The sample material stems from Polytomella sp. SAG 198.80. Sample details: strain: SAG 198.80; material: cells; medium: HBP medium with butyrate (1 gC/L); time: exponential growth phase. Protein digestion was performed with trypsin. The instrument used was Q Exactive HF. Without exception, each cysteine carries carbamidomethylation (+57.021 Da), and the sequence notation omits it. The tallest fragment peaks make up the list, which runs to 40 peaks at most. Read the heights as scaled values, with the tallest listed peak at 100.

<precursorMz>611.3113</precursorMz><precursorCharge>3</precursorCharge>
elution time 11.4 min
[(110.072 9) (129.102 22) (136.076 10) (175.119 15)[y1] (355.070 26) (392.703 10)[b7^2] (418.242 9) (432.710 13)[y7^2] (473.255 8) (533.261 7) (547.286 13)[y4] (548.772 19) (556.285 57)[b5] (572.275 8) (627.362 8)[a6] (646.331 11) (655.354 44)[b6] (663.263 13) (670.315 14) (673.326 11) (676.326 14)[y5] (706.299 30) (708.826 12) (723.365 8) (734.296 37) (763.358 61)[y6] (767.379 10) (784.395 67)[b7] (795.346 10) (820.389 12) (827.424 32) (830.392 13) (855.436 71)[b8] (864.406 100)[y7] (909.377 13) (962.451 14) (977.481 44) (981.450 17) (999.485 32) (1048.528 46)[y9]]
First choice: RAEAQVEALTSEKEDR, 0.99
Mass error: +2.7 ppm
Share of listed intensity explained: 54%
Bond coverage: 9 of 15
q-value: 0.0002
Source protein: Uncharacterized protein (PPAR00522_LOCUS17300, A0A7S0YN40)
Position in protein: 306-321
Observed mass: 1830.912 Da